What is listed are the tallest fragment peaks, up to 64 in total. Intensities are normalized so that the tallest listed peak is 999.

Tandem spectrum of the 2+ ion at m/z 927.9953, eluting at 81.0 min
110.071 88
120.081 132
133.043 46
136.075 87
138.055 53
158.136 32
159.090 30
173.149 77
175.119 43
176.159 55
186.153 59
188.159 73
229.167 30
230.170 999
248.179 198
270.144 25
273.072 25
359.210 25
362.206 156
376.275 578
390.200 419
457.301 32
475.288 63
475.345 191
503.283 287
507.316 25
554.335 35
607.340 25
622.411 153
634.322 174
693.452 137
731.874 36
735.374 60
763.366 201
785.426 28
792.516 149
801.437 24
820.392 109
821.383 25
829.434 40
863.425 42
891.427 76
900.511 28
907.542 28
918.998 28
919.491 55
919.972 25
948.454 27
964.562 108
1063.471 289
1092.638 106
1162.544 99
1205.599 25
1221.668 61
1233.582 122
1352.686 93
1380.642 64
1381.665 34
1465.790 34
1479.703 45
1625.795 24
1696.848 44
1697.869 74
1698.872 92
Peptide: [TMT6plex]-C[Carbamidomethyl]LMEGAGDVAFVK[TMT6plex] - firm, 99%
Calculated mass: 1853.9785 Da
Intensity explained: 77%
Bonds covered: 12 of 12
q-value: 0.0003
Protein match: Serotransferrin (TF, Q29443)
Position in protein: 217-229
Taxon: Bos taurus
Neutral mass: 1853.976 Da
Residues the ladder does not order: none
Identified fragments: 120.08: imm. F | 133.04: imm. C(cam) | 230.17: intact tag | 362.21: a1 | 376.28: y1 | 390.20: b1 | 475.29: a2 | 475.35: y2 | 503.28: b2 | 622.41: y3 | 634.32: b3 | 693.45: y4 | 735.37: a4 | 763.37: b4 | 792.52: y5 | 820.39: b5 | 863.43: a6 | 891.43: b6 | 907.54: y6 | 919.00: parent-H2O^2+ | 919.49: parent-NH3^2+ | 948.45: b7 | 964.56: y7 | 1063.47: b8 | 1092.64: y9 | 1162.54: b9 | 1221.67: y10 | 1233.58: b10 | 1352.69: y11 | 1380.64: b11 | 1465.79: y12 | 1479.70: b12

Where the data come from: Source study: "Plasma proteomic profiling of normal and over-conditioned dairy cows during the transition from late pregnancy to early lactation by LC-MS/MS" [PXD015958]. The sample material stems from Bos taurus. Sample conditions: strain: Holstein; material: blood plasma. The digest was prepared with trypsin. The mass spectrometer used for acquisition was Q Exactive Plus.